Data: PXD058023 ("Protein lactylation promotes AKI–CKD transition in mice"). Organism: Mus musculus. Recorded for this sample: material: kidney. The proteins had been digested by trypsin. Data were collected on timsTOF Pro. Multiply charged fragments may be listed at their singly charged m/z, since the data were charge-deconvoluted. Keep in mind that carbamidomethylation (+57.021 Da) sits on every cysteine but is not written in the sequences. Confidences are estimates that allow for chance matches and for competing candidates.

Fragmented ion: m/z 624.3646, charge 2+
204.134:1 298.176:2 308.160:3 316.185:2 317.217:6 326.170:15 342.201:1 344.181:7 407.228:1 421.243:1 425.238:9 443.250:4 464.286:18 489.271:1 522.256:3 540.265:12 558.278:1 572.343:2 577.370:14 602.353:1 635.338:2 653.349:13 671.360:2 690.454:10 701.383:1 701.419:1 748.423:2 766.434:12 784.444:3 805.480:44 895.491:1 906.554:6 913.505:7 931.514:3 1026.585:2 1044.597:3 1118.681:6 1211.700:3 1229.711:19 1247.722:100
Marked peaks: 204.134 y2, 316.185 a2, 317.217 y3, 326.170 b2-H2O, 342.201 int. DLL, 344.181 b2, 425.238 b3-H2O, 443.250 b3, 464.286 y4, 489.271 int. DLLF, 540.265 b4-H2O, 558.278 b4, 577.370 y5, 653.349 b5-H2O, 671.360 b5, 690.454 y6, 766.434 b6-H2O, 784.444 b6, 805.480 y7, 913.505 b7-H2O, 931.514 b7, 1026.585 b8-H2O, 1044.597 b8, 1118.681 y9, 1247.722 prec
Top candidate: EK(+86.04)VDLLFLGK - 90%
Precursor error: -2.1 ppm
Share of listed intensity explained: 86%
Bonds covered: 8 of 9
Precursor neutral mass: 1246.715 Da